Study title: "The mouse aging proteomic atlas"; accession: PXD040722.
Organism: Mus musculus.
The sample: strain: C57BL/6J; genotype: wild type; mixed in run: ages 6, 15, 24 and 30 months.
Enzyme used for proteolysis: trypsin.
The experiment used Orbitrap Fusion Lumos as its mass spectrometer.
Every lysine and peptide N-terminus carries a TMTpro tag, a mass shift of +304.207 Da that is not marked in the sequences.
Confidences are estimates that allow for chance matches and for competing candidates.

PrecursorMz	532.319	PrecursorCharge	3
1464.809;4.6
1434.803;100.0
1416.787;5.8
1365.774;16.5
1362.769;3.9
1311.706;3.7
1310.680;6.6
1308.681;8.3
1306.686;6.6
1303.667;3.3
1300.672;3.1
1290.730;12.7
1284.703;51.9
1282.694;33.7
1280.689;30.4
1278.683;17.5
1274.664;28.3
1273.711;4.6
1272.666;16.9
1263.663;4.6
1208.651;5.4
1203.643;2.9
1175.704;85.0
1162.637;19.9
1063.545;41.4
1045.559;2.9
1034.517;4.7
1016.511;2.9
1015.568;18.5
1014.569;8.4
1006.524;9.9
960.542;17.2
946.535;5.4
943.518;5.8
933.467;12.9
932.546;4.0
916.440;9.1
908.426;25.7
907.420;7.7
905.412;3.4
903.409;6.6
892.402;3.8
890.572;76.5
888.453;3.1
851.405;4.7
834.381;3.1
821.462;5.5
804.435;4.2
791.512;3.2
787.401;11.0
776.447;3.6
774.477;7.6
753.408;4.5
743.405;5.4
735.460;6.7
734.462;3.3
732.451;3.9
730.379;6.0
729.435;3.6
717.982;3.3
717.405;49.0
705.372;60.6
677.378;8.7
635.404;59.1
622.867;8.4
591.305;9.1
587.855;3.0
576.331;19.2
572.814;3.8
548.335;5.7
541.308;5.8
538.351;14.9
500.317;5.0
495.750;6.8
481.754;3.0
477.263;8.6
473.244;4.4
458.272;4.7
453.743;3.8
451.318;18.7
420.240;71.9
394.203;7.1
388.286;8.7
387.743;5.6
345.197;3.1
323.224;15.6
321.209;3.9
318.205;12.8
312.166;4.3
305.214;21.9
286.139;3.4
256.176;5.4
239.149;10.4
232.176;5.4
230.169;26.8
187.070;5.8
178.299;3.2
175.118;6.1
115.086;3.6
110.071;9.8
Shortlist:
1) N[+0.9840]GVEVRPSK | confident
Modifications: deamidation on N1 | Formula: C57[13C]14H121N15[15N]4O21 | Calculated mass: 1593.9336 Da | Matched intensity: 38% | Source protein: Myosin-binding protein C, fast-type (Mybpc2, Q5XKE0) | Protein positions: 469-477 | Species: Mus musculus
Identified fragments:
ion	m/z
internal GVE	286.139
cleaved tag	305.214
y3^2	318.205
y4-NH3^2	387.743
b1	420.240
y1	451.318
b2	477.263
y2	538.351
a3	548.335
b8^2	572.814
b3	576.331
y3	635.404
a4	677.378
b4	705.372
y4-NH3	774.477
a5	776.447
y4	791.512
b5	804.435
y5	890.572
a6	932.546
b6-NH3	943.518
b6	960.542
y8	1175.704